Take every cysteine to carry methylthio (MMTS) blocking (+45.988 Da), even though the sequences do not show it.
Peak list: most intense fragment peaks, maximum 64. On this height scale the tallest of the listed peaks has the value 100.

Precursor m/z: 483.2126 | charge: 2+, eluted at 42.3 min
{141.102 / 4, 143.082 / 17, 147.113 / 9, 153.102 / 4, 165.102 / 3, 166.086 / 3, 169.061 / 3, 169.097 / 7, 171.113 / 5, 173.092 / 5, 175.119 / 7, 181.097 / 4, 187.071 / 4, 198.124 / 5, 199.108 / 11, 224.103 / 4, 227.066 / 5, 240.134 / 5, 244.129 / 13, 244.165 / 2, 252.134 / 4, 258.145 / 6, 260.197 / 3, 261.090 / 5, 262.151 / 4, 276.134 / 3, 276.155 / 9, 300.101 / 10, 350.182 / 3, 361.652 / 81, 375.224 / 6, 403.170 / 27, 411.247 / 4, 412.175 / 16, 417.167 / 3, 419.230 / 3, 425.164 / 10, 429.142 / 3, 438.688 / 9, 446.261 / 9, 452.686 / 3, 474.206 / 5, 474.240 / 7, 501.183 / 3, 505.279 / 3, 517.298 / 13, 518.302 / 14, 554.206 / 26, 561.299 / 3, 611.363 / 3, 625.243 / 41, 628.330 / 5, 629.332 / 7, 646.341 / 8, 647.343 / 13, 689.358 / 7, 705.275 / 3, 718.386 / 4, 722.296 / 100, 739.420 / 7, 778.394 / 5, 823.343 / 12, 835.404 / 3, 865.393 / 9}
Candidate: AATPAETCR (0.99)
Formula: C37H64N12O14S2
Calculated monoisotopic mass: 964.4106 Da
Precursor error: +0.0 ppm
Bonds covered: 6 of 8
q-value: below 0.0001
Organism: Mus musculus
Order taken from the database: T7-C8
Interpreted peaks:
141.102,PA-CO internal
143.082,b2
169.097,PA internal
171.113,TP-CO internal
173.092,AT internal
175.119,y1
181.097,TP-H2O internal
199.108,TP internal
244.129,b3
361.652,y6(2+)
403.170,y7-H2O(2+)
412.175,y7(2+)
425.164,y3
438.688,y8-H2O(2+)
474.206,precursor-H2O(2+)
554.206,y4
625.243,y5
705.275,y6-NH3
722.296,y6
823.343,y7
Further peaks fit a co-eluting peptide: EGMEAAVEK, charge 2, m/z 482.23; its peaks: y1 147.113, b2 187.071, y2 276.155, y3 375.224, y4 446.261, y5 517.298, y6 646.341

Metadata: Sample organism: Mus musculus. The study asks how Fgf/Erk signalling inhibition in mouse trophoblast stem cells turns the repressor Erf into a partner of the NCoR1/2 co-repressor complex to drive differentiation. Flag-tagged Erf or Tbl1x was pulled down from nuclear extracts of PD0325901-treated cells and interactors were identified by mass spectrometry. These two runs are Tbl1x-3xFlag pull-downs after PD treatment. The peptides come from proteins digested with trypsin. The fragmentation method was HCD.